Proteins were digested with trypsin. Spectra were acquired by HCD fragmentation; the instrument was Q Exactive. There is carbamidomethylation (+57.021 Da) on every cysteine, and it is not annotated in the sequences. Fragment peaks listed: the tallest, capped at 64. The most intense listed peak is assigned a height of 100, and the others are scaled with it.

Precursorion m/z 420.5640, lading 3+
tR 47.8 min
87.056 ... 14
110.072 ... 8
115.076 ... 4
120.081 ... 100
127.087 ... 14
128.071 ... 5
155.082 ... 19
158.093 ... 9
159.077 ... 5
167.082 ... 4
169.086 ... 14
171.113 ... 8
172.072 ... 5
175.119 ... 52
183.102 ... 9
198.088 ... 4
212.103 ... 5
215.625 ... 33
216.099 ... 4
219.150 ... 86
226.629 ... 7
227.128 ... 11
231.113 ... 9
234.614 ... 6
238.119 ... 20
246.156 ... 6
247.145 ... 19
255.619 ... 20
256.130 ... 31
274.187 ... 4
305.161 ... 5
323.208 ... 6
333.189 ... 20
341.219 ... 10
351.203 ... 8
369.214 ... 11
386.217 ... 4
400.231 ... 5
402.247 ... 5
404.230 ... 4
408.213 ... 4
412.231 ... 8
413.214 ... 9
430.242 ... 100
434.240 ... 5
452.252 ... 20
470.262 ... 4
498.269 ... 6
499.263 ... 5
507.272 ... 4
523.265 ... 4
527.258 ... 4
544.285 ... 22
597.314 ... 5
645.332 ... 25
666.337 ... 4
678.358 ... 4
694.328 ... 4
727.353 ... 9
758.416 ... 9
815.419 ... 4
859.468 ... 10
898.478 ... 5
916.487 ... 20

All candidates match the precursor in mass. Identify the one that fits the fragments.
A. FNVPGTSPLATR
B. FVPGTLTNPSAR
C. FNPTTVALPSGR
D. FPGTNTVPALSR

Candidate B, FVPGTLTNPSAR. Matching b and y ions: 1 for A, 12 for B, 1 for C and 1 for D.

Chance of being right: 0.99
Fragment ions: 175.12 -> y1; 246.16 -> y2; 333.19 -> y3; 430.24 -> y4; 215.63 -> y4++; 544.29 -> y5; 645.33 -> y6; 758.42 -> y7; 859.47 -> y8; 916.49 -> y9; 507.27 -> y10++; 247.15 -> b2; 158.09 -> y1-NH3; 412.23 -> y4-H2O; 413.21 -> y4-NH3; 527.26 -> y5-NH3; 898.48 -> y9-H2O; 498.27 -> y10-H2O++; 219.15 -> a2; 127.09 -> int PG-CO; 155.08 -> int PG; 159.08 -> int GT; 198.09 -> int TN-H2O; 212.10 -> int NP; 216.10 -> int TN; 238.12 -> int PGT-H2O; 256.13 -> int PGT; 369.21 -> int PGTL; 470.26 -> int PGTLT; 87.06 -> imm. N; 120.08 -> imm. F